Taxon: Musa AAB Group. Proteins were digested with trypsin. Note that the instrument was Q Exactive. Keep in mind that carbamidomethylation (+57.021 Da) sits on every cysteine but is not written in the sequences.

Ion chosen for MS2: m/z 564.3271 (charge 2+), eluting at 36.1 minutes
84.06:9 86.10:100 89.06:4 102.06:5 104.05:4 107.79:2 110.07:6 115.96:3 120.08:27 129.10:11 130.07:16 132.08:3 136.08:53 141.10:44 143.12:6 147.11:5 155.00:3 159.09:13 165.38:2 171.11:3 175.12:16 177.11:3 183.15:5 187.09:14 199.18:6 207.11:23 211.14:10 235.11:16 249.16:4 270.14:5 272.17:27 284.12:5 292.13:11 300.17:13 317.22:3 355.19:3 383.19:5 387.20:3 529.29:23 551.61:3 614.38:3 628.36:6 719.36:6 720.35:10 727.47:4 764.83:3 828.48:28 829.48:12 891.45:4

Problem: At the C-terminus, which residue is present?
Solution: K, lysine.

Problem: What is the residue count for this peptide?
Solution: It contains 10 residues.

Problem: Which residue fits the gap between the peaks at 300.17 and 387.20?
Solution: Observed difference: 87.03. Matching residue: serine (S). Residue mass: 87.03.

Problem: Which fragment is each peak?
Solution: 147.11 [y1], 317.22 [y3], 529.29 [y5], 628.36 [y6], 828.48 [y8], 300.17 [b2], 387.20 [b3], 129.10 [y1-H2O], 272.17 [a2], 284.12 [internal PDA], 383.19 [internal VPDA], 86.10 [L/I immonium], 159.09 [W immonium]

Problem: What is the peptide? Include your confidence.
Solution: LWSLVPDAVK 99%

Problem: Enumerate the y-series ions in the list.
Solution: y1, y3, y5, y6 and y8.